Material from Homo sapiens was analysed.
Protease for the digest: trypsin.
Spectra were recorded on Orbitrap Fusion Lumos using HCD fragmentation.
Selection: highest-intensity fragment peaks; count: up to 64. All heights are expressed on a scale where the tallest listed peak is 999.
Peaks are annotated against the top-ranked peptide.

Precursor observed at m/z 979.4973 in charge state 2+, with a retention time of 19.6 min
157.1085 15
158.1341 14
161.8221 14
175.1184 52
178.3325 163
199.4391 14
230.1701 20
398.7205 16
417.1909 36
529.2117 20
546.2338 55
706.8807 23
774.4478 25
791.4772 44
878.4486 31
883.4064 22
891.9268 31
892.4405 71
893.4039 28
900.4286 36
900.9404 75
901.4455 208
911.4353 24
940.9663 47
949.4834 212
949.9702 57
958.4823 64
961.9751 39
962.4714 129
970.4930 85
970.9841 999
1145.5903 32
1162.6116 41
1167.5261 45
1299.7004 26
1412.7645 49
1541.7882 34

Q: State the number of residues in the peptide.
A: The peptide is 13 residues long.

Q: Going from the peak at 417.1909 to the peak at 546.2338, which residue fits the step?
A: Taking the difference yields 129.0429, in agreement with glutamate (E), residue mass 129.0426.

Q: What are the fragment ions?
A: y1-H2O at 157.1085; y1 at 175.1184; intact tag at 230.1701; b3 at 417.1909; b4-NH3 at 529.2117; b4 at 546.2338; y9²⁺ at 706.8807; y4-NH3 at 774.4478; y4 at 791.4772; b12²⁺ at 892.4405; b7-NH3 at 893.4039; y12²⁺ at 901.4455; precursor-H2O²⁺ at 970.4930; precursor-NH3²⁺ at 970.9841; y7-NH3 at 1145.5903; y7 at 1162.6116; b9 at 1167.5261; y8 at 1299.7004; y9 at 1412.7645; y10 at 1541.7882

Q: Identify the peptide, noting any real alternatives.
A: {"RMEELHNQEMQK[TMT6plex]R": 0.99}